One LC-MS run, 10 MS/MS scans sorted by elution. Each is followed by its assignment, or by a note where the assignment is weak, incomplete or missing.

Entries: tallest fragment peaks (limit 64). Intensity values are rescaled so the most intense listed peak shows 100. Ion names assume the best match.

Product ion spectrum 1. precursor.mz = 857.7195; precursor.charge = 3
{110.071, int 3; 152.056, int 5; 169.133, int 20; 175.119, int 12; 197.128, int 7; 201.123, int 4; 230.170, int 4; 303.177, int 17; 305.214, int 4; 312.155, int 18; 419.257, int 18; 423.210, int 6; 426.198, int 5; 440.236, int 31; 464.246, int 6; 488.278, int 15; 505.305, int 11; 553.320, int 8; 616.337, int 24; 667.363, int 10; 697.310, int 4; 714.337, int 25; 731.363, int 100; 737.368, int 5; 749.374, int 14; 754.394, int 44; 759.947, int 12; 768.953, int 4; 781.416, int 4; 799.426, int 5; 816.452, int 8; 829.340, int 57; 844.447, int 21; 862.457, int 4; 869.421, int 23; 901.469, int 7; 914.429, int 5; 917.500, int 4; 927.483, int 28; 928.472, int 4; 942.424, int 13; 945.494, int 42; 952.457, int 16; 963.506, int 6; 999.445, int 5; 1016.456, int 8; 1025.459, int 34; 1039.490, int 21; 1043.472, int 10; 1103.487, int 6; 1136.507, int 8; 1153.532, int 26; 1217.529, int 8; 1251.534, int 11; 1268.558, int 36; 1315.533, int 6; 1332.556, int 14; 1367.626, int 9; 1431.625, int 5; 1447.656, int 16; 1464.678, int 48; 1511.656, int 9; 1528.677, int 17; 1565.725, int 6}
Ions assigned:
mz,ion
110.071,H immonium
169.133,int(PV-CO)
175.119,y1
197.128,int(PV)
303.177,y2
305.214,intact tag
312.155,int(PVD)
419.257,b1
423.210,y3-NH3
426.198,int(PVDN)
440.236,y3
488.278,b2-H3PO4
553.320,y4
616.337,b3-H3PO4
667.363,y5
731.363,b4-H3PO4
737.368,y6-NH3
754.394,y6
829.340,b4
844.447,b5-H3PO4
869.421,y7
914.429,a5
942.424,b5
945.494,b6-H3PO4
952.457,y8-CH4SO
1016.456,y8
1025.459,b6-H2O
1039.490,y9-CH4SO
1043.472,b6
1103.487,y9
1153.532,y10-CH4SO
1217.529,y10
1268.558,y11-CH4SO
1315.533,y11-NH3
1332.556,y11
1367.626,y12-CH4SO
1431.625,y12
1464.678,y13-CH4SO
1511.656,y13-NH3
1528.677,y13
1565.725,y14-CH4SO
Plausible peptides: {"(tmtpro)-NS(ph)QDITPVDNSM(ox)DSNIHQR": "99%"}
Modified residues: a TMTpro tag on the N-terminus, phosphorylation on S2 and oxidation on M12; Elemental formula: C94[13C]7H165N30[15N]2O42PS; Precursor error: -1.0 ppm; Order not fixed by the main ion series: S2-D4

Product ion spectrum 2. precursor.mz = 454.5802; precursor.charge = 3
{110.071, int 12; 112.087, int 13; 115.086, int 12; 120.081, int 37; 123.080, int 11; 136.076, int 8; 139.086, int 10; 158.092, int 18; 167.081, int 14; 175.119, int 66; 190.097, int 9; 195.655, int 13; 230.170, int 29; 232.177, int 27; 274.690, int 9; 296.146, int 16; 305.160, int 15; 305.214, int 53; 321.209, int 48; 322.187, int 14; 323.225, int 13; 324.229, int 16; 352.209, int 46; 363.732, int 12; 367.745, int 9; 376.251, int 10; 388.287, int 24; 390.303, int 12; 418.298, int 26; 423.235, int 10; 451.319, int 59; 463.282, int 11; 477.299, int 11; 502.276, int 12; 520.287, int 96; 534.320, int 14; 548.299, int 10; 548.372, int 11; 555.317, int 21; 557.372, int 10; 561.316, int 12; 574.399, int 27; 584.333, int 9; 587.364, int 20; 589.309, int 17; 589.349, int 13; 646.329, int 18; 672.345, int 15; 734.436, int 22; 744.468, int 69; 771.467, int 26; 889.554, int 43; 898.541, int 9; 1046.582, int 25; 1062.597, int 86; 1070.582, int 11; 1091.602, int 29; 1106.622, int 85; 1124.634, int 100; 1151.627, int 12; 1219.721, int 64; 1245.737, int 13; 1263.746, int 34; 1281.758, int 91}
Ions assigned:
mz,ion
112.087,R-NH3 immonium
120.081,F immonium
158.092,y1-NH3
175.119,y1
305.160,y2-NH3
305.214,intact tag
322.187,y2
390.303,a1
418.298,b1
423.235,y3
502.276,y4-H2O
520.287,y4
557.372,b2-NH3
574.399,b2
589.309,y5-H3PO4
744.468,b4-H3PO4
Plausible peptides: {"(tmtpro)-IRTS(ph)PTFR": "98%"}
Modified residues: a TMTpro tag on the N-terminus and phosphorylation on S4; Elemental formula: C51[13C]7H98N15[15N]2O18P; Precursor error: -0.1 ppm; Order not fixed by the main ion series: T3-S4

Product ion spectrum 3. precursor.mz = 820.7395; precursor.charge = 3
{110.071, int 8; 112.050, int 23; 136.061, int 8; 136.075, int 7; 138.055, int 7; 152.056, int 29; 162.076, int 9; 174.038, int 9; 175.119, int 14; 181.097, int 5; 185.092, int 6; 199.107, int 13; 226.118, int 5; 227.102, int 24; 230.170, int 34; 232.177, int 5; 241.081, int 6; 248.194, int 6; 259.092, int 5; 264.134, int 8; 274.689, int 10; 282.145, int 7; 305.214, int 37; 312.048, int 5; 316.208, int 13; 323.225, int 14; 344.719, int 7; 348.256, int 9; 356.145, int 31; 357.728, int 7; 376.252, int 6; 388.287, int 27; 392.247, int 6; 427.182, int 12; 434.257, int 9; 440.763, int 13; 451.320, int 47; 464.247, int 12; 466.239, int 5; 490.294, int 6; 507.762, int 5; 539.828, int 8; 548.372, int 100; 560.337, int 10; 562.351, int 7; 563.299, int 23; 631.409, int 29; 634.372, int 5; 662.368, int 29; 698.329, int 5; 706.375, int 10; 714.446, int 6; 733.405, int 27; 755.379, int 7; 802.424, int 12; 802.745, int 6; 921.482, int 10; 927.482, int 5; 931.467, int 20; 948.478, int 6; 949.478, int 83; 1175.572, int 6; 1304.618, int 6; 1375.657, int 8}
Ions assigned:
mz,ion
181.097,int(PT-H2O)
185.092,int(SP)
199.107,int(PT)
227.102,int(EP)
241.081,int(EE-H2O)
259.092,int(EE)
274.689,y2++
305.214,intact tag
316.208,y3-H3PO4++
356.145,int(EPE)
427.182,int(PEEA)
434.257,b1
451.320,y1
464.247,y5++
507.762,y6++
548.372,y2
563.299,b2
631.409,y3-H3PO4
634.372,a3
662.368,b3
733.405,b4
802.424,b5-H2O
921.482,a6
927.482,y5
931.467,b6-H2O
949.478,b6
1175.572,b8
1304.618,b9
1375.657,b10
Plausible peptides: {"(tmtpro)-EEVASEPEEAASPTT(ph)PK(tmtpro)": "99%"}
Modified residues: a TMTpro tag on the N-terminus, phosphorylation on T15 and a TMTpro tag on K17; Elemental formula: C90[13C]14H169N20[15N]4O41P; Precursor error: +0.0 ppm; Order not fixed by the main ion series: S5-E6, P7-E8, P13-T15

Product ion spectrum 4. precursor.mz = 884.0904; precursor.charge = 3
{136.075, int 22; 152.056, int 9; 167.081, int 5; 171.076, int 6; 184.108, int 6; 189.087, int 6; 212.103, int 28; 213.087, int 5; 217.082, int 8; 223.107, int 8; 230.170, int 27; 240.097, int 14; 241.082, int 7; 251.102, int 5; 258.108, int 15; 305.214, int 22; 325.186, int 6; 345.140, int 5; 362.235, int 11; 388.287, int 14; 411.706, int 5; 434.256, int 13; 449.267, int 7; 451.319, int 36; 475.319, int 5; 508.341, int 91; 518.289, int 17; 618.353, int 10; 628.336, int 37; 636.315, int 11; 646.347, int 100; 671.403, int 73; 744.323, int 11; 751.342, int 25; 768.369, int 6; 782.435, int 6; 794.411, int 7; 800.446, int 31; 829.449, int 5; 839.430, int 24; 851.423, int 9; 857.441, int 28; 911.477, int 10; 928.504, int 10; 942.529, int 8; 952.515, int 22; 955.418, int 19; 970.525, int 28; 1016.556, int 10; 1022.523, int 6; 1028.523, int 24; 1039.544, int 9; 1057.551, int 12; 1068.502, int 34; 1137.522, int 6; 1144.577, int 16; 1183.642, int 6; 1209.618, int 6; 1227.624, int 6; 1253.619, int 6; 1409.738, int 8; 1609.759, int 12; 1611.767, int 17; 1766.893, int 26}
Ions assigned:
mz,ion
136.075,Y immonium
171.076,int(ST-H2O)
184.108,int(PN-CO)
189.087,int(ST)
212.103,int(PN)
217.082,int(SE)
223.107,int(SY-CO)
240.097,int(EQ-H2O)
251.102,int(SY)
258.108,int(EQ)
305.214,intact tag
325.186,int(PNL)
345.140,int(SEQ)
362.235,b1
449.267,b2
451.319,y1
508.341,y2
518.289,b3-H3PO4
646.347,b4-H3PO4
671.403,y3
744.323,b4
782.435,y4-H2O
800.446,y4
851.423,precursor-H3PO4+++
857.441,b6-H3PO4
911.477,y5-NH3
928.504,y5
955.418,b6
970.525,b7-H3PO4
1039.544,y6-H2O
1057.551,y6
1068.502,b7
1137.522,b8-H2O
1144.577,y7
Plausible peptides: {"(tmtpro)-GSS(ph)QPNLSTSYSEQEYGK(tmtpro)": "98%"}
Modified residues: a TMTpro tag on the N-terminus, phosphorylation on S3 and a TMTpro tag on K18; Elemental formula: C98[13C]14H175N24[15N]4O43P; Precursor error: +1.4 ppm; Order not fixed by the main ion series: S3-Q4, P5-N6, S8-Y11

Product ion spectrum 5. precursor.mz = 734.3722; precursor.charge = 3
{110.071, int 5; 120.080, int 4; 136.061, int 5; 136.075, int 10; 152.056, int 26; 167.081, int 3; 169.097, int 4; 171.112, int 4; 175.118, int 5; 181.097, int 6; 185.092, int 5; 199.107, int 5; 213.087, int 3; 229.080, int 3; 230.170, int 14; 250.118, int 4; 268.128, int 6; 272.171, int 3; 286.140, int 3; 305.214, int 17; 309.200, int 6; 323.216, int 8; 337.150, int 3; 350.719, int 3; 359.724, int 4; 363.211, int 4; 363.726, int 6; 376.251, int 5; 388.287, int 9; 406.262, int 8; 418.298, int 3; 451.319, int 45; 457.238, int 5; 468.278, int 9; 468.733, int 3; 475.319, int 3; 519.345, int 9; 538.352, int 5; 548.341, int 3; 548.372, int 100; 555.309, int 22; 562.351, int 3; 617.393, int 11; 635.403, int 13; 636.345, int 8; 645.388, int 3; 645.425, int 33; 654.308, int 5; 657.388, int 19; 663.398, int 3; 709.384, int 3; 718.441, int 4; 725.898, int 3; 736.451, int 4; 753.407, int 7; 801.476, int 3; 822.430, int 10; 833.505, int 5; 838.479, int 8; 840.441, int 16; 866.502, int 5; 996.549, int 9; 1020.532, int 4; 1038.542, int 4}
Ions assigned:
mz,ion
136.075,Y immonium
167.081,int(SP-H2O)
171.112,int(PT-CO)
181.097,int(PT-H2O)
185.092,int(SP)
199.107,int(PT)
268.128,int(SPT-H2O)
286.140,int(SPT)
305.214,intact tag
309.200,y3-H2O++
359.724,y4-H2O++
451.319,y1
468.278,b1
548.372,y2
555.309,b2
617.393,y3-H2O
635.403,y3
718.441,y4-H2O
736.451,y4
753.407,b4
822.430,b5-H2O
833.505,y5
840.441,b5
1020.532,b7-H2O
1038.542,b7
Plausible peptides: {"(tmtpro)-YSPTSPTYS(ph)PTSPK(tmtpro)": "90%"}
Modified residues: a TMTpro tag on the N-terminus, phosphorylation on S9 and a TMTpro tag on K14; Elemental formula: C84[13C]14H152N17[15N]4O33P; Precursor error: -0.1 ppm; Order not fixed by the main ion series: P3-T4, P6-T7, Y8-S9

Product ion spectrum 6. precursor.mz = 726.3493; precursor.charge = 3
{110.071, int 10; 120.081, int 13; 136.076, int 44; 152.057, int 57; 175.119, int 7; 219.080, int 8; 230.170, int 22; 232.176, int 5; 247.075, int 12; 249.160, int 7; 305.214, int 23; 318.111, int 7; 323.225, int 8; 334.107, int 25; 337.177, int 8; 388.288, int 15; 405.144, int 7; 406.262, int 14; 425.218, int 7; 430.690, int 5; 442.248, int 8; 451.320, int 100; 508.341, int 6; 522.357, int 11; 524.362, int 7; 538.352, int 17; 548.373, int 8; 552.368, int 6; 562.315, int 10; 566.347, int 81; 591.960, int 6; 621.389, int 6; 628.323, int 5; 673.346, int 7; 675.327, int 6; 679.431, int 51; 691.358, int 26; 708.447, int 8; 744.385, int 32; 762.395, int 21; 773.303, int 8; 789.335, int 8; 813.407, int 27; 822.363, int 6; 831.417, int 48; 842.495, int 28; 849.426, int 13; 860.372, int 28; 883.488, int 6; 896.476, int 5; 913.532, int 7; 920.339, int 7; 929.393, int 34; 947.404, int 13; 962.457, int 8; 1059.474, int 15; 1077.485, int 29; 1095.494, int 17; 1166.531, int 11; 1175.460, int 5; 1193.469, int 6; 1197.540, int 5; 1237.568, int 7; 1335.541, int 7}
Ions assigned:
mz,ion
136.076,Y immonium
219.080,int(SM)
247.075,int(MD)
305.214,intact tag
318.111,int(MDA)
334.107,int(SMD)
405.144,int(ASMD)
406.262,b1
451.320,y1
562.315,b3-H3PO4
566.347,y2
679.431,y3
691.358,b4-H3PO4
762.395,b5-H3PO4
789.335,b4
842.495,y4
849.426,b6-H3PO4
860.372,b5
913.532,y5
929.393,b6-H2O
947.404,b6
1095.494,b8-H3PO4
1166.531,b9-H3PO4
1175.460,b8-H2O
1193.469,b8
1237.568,b10-H3PO4
1335.541,b10
Plausible peptides: {"(tmtpro)-TS(ph)SEASMDAAYLDK(tmtpro)": "50%", "(tmtpro)-TSS(ph)EASMDAAYLDK(tmtpro)": "45%"}
The site of the modification is ambiguous.

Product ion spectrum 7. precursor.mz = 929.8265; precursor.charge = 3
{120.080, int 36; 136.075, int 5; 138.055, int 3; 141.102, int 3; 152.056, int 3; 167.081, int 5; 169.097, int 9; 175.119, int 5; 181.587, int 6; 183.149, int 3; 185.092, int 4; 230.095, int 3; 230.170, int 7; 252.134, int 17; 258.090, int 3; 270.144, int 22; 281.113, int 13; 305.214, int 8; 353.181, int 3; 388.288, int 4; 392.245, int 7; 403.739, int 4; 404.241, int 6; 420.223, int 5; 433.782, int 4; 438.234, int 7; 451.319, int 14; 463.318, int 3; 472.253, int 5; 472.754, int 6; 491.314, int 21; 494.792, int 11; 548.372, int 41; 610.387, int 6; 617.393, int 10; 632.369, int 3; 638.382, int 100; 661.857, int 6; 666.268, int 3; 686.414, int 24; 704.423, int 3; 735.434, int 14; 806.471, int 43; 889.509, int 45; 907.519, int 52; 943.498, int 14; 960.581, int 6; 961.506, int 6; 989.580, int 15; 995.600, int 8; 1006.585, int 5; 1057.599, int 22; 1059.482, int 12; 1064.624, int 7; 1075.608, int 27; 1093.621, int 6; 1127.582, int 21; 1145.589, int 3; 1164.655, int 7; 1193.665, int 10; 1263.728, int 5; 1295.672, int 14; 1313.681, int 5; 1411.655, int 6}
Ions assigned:
mz,ion
120.080,F immonium
141.102,int(PA-CO)
167.081,int(PS-H2O)
169.097,int(PA)
185.092,int(PS)
230.095,int(PC(cam)-CO)
252.134,int(PAT-H2O)
258.090,int(PC(cam))
270.144,int(PAT)
305.214,intact tag
353.181,int(PAPS)
392.245,b1
451.319,y1
463.318,a2
491.314,b2
548.372,y2
610.387,a3
617.393,y3-H3PO4
638.382,b3
704.423,y4-H3PO4
735.434,b4
806.471,b5
889.509,b6-H2O
907.519,b6
961.506,y6-H3PO4
1006.585,b7
1059.482,y6
1075.608,b8-H2O
1093.621,b8
1145.589,y8-H3PO4
1164.655,b9
1263.728,b10
1313.681,y10-H3PO4
1411.655,y10
Plausible peptides: {"(tmtpro)-SVFPATVSAVLPAPSPC(cam)SS(ph)PK(tmtpro)": "90%", "(tmtpro)-SVFPATVSAVLPAPSPC(cam)S(ph)SPK(tmtpro)": "5%"}
The site of the modification is ambiguous.
Modified residues: a TMTpro tag on the N-terminus, carbamidomethylation on C17, phosphorylation on S19 and a TMTpro tag on K21; Elemental formula: C110[13C]14H202N25[15N]4O38PS; Precursor error: +0.1 ppm; Order not fixed by the main ion series: P12-S15, P16-S19

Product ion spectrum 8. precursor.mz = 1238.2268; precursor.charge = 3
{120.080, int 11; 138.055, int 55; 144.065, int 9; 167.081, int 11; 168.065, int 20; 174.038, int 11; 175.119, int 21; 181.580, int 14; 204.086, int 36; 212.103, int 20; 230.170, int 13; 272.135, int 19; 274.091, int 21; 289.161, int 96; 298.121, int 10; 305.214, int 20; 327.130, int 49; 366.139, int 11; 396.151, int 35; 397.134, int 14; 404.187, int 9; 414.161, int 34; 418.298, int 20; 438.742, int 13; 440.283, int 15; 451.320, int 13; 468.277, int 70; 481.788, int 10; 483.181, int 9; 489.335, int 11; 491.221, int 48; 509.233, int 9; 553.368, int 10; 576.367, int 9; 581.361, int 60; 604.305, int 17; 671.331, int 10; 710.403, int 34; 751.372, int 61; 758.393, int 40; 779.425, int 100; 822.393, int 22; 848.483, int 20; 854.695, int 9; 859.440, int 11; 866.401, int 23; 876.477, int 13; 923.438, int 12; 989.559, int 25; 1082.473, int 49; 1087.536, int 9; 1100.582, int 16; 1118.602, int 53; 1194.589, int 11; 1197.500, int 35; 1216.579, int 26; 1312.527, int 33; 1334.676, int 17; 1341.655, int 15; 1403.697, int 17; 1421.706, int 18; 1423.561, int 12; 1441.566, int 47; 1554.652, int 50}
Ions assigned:
mz,ion
120.080,F immonium
175.119,y1
212.103,int(PN)
272.135,y2-NH3
289.161,y2
305.214,intact tag
327.130,int(PND)
404.187,y3
414.161,int(SPND)
440.283,a1
468.277,b1
491.221,y4
553.368,a2
581.361,b2
604.305,y5
710.403,b3
751.372,y6
779.425,b4-H3PO4
866.401,y7
876.477,b5-H3PO4
989.559,b6-H3PO4
1082.473,y9
1087.536,b6
1118.602,b7-H3PO4
1197.500,y10
1216.579,b7
1312.527,y11
1334.676,b9-H3PO4
1421.706,b10-H3PO4
1423.561,y12-H2O
1441.566,y12
1554.652,y13
Plausible peptides: {"(tmtpro)-YIES(ph)PLESESPNDSLILEDDSEDFISDNR": "99%"}
Modified residues: a TMTpro tag on the N-terminus and phosphorylation on S4; Elemental formula: C149[13C]7H240N35[15N]2O65P; Precursor error: +1.6 ppm; Order not fixed by the main ion series: S4-L6, S8-I16, S21-E22

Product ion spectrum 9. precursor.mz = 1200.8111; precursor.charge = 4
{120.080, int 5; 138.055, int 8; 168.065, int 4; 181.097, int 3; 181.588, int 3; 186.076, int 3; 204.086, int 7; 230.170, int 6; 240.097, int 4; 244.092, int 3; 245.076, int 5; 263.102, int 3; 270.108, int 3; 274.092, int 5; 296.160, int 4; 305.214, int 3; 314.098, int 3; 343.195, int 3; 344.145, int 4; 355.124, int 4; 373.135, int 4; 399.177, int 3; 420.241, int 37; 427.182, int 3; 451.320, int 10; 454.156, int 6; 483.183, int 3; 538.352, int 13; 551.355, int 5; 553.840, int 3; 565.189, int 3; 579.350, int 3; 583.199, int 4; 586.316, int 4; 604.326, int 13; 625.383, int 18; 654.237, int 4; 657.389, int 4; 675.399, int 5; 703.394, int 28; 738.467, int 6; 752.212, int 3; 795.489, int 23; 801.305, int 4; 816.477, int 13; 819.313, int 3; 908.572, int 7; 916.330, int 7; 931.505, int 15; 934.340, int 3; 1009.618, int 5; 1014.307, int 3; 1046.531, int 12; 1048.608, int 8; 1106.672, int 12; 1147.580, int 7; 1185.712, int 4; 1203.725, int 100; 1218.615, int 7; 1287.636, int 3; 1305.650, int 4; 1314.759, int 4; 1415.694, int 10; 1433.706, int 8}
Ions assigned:
mz,ion
120.080,F immonium
244.092,int(QD)
245.076,int(DE)
263.102,int(FD)
270.108,int(PGD)
296.160,int(PPT)
305.214,intact tag
344.145,int(LDD)
355.124,int(QDE-H2O)
373.135,int(QDE)
420.241,b1
451.320,y1
538.352,y2
553.840,y8++
579.350,int(PPTLGL)
586.316,b3-H2O
604.326,b3
625.383,y3
657.389,y10-H2O++
675.399,a4
703.394,b4
738.467,y4
795.489,y5
816.477,b5
908.572,y6
931.505,b6
1009.618,y7
1046.531,b7
1106.672,y8
1147.580,b8
1185.712,y9-H2O
1203.725,y9
1218.615,b9
1287.636,b10-H2O
1305.650,b10
1314.759,y10-NH3
1415.694,b11-H2O
1433.706,b11
Plausible peptides: {"(tmtpro)-DPSVLDDTASQPGDS(ph)DEAFDFFEQQDEVQPPTLGLSSK(tmtpro)": "98%"}
Modified residues: a TMTpro tag on the N-terminus, phosphorylation on S15 and a TMTpro tag on K38; Elemental formula: C193[13C]14H314N45[15N]4O79P; Precursor error: +0.1 ppm; Order not fixed by the main ion series: P2-S3, P12-Q29

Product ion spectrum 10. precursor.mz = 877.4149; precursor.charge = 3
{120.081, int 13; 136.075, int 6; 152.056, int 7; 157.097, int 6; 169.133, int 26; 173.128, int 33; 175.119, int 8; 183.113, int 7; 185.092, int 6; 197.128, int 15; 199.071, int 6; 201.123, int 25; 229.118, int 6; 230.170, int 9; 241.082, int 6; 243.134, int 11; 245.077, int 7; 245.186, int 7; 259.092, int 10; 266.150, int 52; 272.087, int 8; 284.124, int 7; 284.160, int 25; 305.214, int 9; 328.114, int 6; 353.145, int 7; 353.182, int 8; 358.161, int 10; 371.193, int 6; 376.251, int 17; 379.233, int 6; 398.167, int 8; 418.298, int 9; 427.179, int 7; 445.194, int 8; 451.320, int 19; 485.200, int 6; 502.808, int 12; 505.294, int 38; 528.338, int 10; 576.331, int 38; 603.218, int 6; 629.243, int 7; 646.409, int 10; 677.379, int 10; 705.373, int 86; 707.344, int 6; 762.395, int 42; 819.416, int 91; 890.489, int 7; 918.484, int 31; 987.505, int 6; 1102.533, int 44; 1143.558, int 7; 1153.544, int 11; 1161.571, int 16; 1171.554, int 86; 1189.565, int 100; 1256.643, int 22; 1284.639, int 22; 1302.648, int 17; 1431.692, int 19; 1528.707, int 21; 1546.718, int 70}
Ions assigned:
mz,ion
157.097,int(GV)
169.133,int(PV-CO)
173.128,int(SL-CO)
183.113,int(SL-H2O)
185.092,int(SP)
197.128,int(PV)
201.123,int(SL)
229.118,int(DI)
241.082,int(EE-H2O)
243.134,int(LE)
245.077,int(ED)
245.186,y2
259.092,int(EE)
266.150,int(SPV-H2O)
284.160,int(SPV)
305.214,intact tag
358.161,int(LED)
371.193,int(SPVS)
376.251,b1
445.194,int(DSLE)
505.294,b2
528.338,y5
576.331,b3
677.379,a4
705.373,b4
762.395,b5
819.416,b6
890.489,a7
918.484,b7
987.505,b8-H3PO4
1102.533,b9-H3PO4
1189.565,b10-H3PO4
1302.648,b11-H3PO4
1431.692,b12-H3PO4
1546.718,b13-H3PO4
Plausible peptides: {"(tmtpro)-AEAEGGVS(ph)DSLEDIEESPVSII": "85%", "(tmtpro)-AEAEGGVSDS(ph)LEDIEESPVSII": "15%"}
The site of the modification is ambiguous.
Modified residues: a TMTpro tag on the N-terminus and phosphorylation on S8; Elemental formula: C102[13C]7H178N23[15N]2O47P; Precursor error: +0.3 ppm; Order not fixed by the main ion series: S8-S17, P18-S20

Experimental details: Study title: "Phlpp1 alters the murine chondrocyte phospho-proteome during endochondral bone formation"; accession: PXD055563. Organism of origin: Mus musculus. Conditions of this sample: material: chondrocytes; extract: phosphopeptide enriched (Fe-NTA); fraction: 02. The protease here was trypsin. Measurements were performed with Orbitrap Fusion Lumos as the instrument.